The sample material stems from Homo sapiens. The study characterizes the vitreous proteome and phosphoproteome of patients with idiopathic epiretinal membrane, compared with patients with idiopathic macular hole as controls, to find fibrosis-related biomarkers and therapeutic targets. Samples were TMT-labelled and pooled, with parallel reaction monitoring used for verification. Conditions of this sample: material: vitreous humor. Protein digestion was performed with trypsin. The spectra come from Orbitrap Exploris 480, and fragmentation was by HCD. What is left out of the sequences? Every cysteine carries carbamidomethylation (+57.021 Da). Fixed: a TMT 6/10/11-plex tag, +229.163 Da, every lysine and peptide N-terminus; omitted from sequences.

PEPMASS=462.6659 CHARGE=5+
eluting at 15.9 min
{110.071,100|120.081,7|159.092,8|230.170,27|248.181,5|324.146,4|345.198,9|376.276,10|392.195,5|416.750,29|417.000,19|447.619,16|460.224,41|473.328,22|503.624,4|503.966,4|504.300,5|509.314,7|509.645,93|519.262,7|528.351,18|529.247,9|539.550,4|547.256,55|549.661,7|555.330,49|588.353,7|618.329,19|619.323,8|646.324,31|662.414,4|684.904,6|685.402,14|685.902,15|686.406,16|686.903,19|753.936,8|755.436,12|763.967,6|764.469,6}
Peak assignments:
m/z 376.276: y1 +K
m/z 473.328: y2 +P
m/z 528.351: y5^2+ +PQK
m/z 447.619: y7^3+ +ER
m/z 763.967: y8^2+ +W
m/z 509.645: y8^3+
m/z 555.330: y9^3+ +H
m/z 588.353: y10^3+ +V
m/z 345.198: b1 +D
m/z 460.224: b2 +N[Deamidated]
m/z 547.256: b3 +S
m/z 646.324: b4 +V
m/z 392.195: b5^2+ +H
m/z 662.414: y7-NH3^2+
m/z 529.247: b3-H2O
m/z 519.262: a3
m/z 618.329: a4
m/z 324.146: internal-HW
m/z 110.071: imm H
m/z 159.092: imm W
m/z 230.170: whole tag
m/z 764.469: y8^2+ isotope
Proposed sequence: DN[Deamidated]SVHWERPQKPK (near certain)
Mods: deamidation on N2; Formula: C95[13C]12H168N25[15N]3O28; Monoisotopic mass: 2308.2896 Da; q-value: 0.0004; Source protein: Alpha-2-macroglobulin (A2M, P01023)